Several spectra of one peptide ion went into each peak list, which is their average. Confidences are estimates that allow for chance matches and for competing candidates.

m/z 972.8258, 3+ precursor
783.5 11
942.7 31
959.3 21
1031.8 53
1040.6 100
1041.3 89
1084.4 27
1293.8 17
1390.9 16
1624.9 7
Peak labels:
* 1040.6 = b17-H2O++
* 1031.8 = b7
* 942.7 = b15++
* 1084.4 = b18-H2O++
* 1390.9 = b10
* 1624.9 = b12
Top candidate: [+304.2054]-LVNDTLATEESFN[+0.9840]GSTLSTDDLLR
Chance of being right: 60%
Other candidates: other (40%)

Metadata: The sample was obtained from Arabidopsis thaliana. Frag. method: CID. Fragments were measured at unit resolution, so match them within 0.5 m/z.